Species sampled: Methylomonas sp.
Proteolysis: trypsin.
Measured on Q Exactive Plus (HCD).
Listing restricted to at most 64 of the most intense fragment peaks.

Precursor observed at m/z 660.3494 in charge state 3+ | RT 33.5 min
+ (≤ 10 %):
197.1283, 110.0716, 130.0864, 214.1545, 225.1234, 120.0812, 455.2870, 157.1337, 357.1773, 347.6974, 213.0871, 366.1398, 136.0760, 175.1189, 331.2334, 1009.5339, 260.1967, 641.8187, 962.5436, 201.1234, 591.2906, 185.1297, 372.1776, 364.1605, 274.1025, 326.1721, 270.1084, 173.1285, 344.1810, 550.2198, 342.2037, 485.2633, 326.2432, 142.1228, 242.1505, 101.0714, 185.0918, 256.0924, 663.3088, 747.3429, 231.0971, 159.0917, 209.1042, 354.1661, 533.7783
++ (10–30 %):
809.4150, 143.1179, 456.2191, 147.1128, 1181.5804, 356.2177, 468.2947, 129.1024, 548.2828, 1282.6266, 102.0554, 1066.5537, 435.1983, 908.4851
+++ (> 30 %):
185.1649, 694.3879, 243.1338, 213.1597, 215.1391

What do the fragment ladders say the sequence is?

From precursor m/z 660.3494 and charge 3+, the neutral mass comes to 1978.026 Da.

y series, C-terminal end first, starting from the mass of water plus a proton (19.018):
y1 147.1128: +128.0950 = K
y2 260.1967: +113.0839 = L/I
y3 331.2334: +71.0367 = A
y4 468.2947: +137.0613 = H
y6 694.3879: +226.0932 = a gap that fits E + P (order open)
y7 809.4150: +115.0271 = D
y8 908.4851: +99.0701 = V
y9 1009.5339: +101.0488 = T
y10 1066.5537: +57.0198 = G
y11 1181.5804: +115.0267 = a mass that would fit D
y12 1282.6266: +101.0462 = T
The gap from the last y ion to the whole peptide (MH+) is 696.41, which corresponds to a gap, not read here

Here is the b series, read from the N-terminus and starting from a proton (1.007):
b2 213.1597: +212.1524 = a gap that fits L/I + V (order open)
b3 326.2432: +113.0835 = L/I
b4 455.2870: +129.0438 = E

Across the two ladders, b 455.2870 to the complement of y 1282.6266: 242.13 = a gap that fits E + L/I, or K + N (order open)

These singly charged ions give only part of the sequence: [212.1524 Da]LE[242.13 Da]T[115.0267 Da]GTVD[226.0932 Da]HALK. L stands for leucine or isoleucine, which have the same mass.

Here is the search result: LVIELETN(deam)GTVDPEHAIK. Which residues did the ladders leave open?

212.1524 Da is LV, whose residues add up to 212.152.
242.13 Da is LE, whose residues add up to 242.127.
115.0267 Da is N(deam), whose residues add up to 115.027.
226.0932 Da is PE, whose residues add up to 226.095.
Peptide mass: 1978.026 Da (calculated).

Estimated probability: 0.99
Peak assignments: 102.06 is imm. E | 110.07 is imm. H | 129.10 is y(1)-H2O | 130.09 is y(1)-NH3 | 147.11 is y(1) | 157.13 is int(AI-CO) | 173.13 is int(TV-CO) | 185.09 is int(DP-CO) | 185.13 is int(AI) | 185.16 is a(2) | 201.12 is int(TV) | 209.10 is int(HA) | 213.09 is int(DP) | 213.16 is b(2) | 215.14 is int(IE-CO) | 225.12 is int(IE-H2O) | 231.10 is int(ET) | 243.13 is int(IE) | 256.09 is int(TN(deam)G-H2O) | 260.20 is y(2) | 274.10 is int(TN(deam)G) | 326.17 is int(LET-H2O) | 326.24 is b(3) | 331.23 is y(3) | 342.20 is int(VIE) | 344.18 is int(LET) | 347.70 is y(6)^2 | 354.17 is int(ELE-H2O) | 356.22 is int(IEL) | 364.16 is int(PEH) | 372.18 is int(ELE) | 435.20 is int(PEHA) | 455.29 is b(4) | 468.29 is y(4) | 485.26 is int(IELE) | 533.78 is y(10)^2 | 548.28 is int(PEHAI) | 591.29 is y(11)^2 | 641.82 is y(12)^2 | 694.39 is y(6) | 809.42 is y(7) | 908.49 is y(8) | 1009.53 is y(9) | 1066.55 is y(10) | 1181.58 is y(11) | 1282.63 is y(12)